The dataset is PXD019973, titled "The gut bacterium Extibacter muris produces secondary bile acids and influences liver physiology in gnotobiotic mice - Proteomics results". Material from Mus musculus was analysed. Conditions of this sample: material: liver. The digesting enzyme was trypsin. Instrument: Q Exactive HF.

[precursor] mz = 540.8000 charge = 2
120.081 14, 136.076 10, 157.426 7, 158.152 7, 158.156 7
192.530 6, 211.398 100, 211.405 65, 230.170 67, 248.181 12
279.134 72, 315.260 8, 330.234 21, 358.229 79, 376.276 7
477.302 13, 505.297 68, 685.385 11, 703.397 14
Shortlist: {"(+229.16)-QFPTVPY": "very likely"}
Formula: C50[13C]4H78N9[15N]O13
Calculated mass: 1079.5854 Da
Precursor mass error: +0.0 ppm
Share of listed intensity explained: 63%
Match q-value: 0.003
Order not shown by the fragments: P3-T4, P6-Y7
Annotation: 120.081 imm. F, 136.076 imm. Y, 230.170 whole tag, 279.134 y2, 330.234 a1, 358.229 b1, 477.302 a2, 505.297 b2, 685.385 b4-H2O, 703.397 b4